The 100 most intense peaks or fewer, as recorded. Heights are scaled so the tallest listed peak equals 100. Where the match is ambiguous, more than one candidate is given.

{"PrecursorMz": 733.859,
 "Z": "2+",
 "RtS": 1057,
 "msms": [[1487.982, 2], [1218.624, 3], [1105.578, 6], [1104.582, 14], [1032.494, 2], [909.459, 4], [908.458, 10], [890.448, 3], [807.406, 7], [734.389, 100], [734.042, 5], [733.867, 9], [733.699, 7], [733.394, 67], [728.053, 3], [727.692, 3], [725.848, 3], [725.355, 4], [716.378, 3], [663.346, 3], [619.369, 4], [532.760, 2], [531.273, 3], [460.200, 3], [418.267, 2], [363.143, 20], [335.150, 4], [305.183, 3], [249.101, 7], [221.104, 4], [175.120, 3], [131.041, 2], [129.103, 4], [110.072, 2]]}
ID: [Gln->pyro-Glu]-QHNPVTGSGGMLTGK
ID confidence: confident, 99%
Modified residues: cyclisation to pyroglutamate on the N-terminus | Source protein: L-erythro-3,5-diaminohexanoate dehydrogenase (DEACI_2072, A0A8S0XBM3) | Protein positions: 80-94 | Observed mass: 1465.703 Da
Fragment ions:
305.183 → y3
418.267 → y4
663.346 → y7
807.406 → y9
908.458 → y10
1104.582 → y12
1218.624 → y13
249.101 → b2
363.143 → b3
460.200 → b4
129.103 → y1-H2O
890.448 → y10-H2O
221.104 → a2
335.150 → a3
725.355 → p-NH3^2+
110.072 → imm(H)
909.459 → y10 13C
1105.578 → y12 13C

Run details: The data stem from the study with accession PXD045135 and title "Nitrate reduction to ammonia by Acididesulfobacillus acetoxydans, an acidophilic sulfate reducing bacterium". Taxon: Acididesulfobacillus acetoxydans. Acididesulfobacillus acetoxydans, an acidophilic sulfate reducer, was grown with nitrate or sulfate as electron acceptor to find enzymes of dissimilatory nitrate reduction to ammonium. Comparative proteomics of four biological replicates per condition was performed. Conditions of this sample: strain: DSM 29876; material: cells; medium: anoxic basal medium with glycerol and yeast extract; time: mid-exponential phase; treatment: nitrate as electron acceptor (20 mM nitrate). Digestion protease: trypsin. Acquired on Orbitrap Exploris 480 with HCD.